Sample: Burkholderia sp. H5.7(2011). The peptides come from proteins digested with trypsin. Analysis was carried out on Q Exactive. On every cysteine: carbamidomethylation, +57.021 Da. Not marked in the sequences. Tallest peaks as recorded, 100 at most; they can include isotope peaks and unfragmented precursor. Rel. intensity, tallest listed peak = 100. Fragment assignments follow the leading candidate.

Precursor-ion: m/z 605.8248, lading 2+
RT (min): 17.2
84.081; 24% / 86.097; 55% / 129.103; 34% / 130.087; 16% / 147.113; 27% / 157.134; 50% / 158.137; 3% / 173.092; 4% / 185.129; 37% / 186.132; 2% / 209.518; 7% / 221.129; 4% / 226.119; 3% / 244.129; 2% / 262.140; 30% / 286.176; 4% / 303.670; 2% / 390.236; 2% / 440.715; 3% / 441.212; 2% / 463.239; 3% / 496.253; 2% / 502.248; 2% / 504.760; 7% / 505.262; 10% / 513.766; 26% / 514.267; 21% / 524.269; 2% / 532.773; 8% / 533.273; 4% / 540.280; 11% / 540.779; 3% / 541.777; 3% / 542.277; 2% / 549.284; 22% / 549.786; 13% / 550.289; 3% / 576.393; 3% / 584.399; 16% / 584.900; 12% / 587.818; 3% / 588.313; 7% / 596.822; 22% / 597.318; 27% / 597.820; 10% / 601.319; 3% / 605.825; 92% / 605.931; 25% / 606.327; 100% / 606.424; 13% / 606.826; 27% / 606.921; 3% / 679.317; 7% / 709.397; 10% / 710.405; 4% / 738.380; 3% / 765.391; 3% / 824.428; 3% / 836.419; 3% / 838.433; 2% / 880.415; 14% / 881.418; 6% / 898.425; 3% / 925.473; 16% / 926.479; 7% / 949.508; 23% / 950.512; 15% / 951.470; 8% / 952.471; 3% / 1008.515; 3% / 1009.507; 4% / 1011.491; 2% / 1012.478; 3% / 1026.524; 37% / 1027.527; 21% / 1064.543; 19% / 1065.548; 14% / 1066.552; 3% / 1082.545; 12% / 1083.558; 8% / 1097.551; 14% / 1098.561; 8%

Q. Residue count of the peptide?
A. It contains 10 residues.

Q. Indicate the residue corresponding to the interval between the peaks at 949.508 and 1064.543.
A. The peaks are 115.035 apart, matching aspartate (D) with residue mass 115.027.

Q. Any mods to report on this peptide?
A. No, none.

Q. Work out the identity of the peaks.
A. 84.08 K-NH3 immonium, 86.10 L/I immonium, 129.10 y1-H2O, 130.09 y1-NH3, 147.11 y1, 157.13 a2, 158.14 a2+i, 173.09 AT internal, 185.13 b2, 186.13 b2+i, 244.13 y2-H2O, 262.14 y2, 286.18 b3, 390.24 y3, 463.24 y7(2+), 502.25 b5, 504.76 y8-H2O(2+), 513.77 y8(2+), 514.27 y8(2+)+i, 532.77 b9(2+), 533.27 b9(2+)+i, 540.28 y9-H2O(2+), 540.78 y9-H2O(2+)+i, 549.28 y9(2+), 549.79 y9(2+)+i, 550.29 y9(2+)+2i, 596.82 prec-H2O(2+), 597.32 prec-NH3(2+), 597.82 prec-NH3(2+)+i, 605.83 prec(2+), 606.33 prec(2+)+i, 606.83 prec(2+)+2i, 709.40 y5, 710.41 y5+i, 824.43 y6, 925.47 y7, 926.48 y7+i, 949.51 b8, 950.51 b8+i, 1008.52 y8-H2O, 1009.51 y8-NH3, 1026.52 y8, 1027.53 y8+i, 1064.54 b9, 1065.55 b9+i, 1066.55 b9+2i, 1097.55 y9, 1098.56 y9+i

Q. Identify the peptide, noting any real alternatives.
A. LATTDRYKDK
Match confidence: 99%

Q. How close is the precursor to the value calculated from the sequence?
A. -0.3 ppm, based on a calculated m/z of 605.8250.

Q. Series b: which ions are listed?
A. b2, b3, b5, b8 and b9.